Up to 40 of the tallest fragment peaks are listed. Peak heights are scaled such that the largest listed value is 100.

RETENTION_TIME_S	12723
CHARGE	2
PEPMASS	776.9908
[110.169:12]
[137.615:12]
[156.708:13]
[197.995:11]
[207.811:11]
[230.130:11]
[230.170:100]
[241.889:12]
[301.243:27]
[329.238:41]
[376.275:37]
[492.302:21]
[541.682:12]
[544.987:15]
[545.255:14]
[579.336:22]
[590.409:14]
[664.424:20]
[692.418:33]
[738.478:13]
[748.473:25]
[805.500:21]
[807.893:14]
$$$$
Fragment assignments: 376.275 y1 | 590.409 y3 | 748.473 y5 | 329.238 b1 | 492.302 b2 | 579.336 b3 | 692.418 b4 | 805.500 b5 | 301.243 a1 | 664.424 a4 | 230.170 tag ion
Best candidate: [TMT6plex]-VYSILGTTLK[TMT6plex] (99%)
Formula: C67[13C]8H127N13[15N]2O19
Calculated mass: 1551.9642 Da
Error: +1.8 ppm
Intensity explained: 70%
Bond coverage: 7 of 9
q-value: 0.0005
Order taken from the database: G6-T7, T8-L9

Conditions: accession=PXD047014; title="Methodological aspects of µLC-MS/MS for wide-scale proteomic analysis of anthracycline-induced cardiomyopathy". Organism(s): Oryctolagus cuniculus. Recorded for this sample: strain: New Zealand White; material: left ventricular myocardium; tmt channels: daunorubicin-treated and saline control, 3 animals each. Proteins were proteolysed with trypsin. Fragment spectra were generated by HCD and measured on Q Exactive.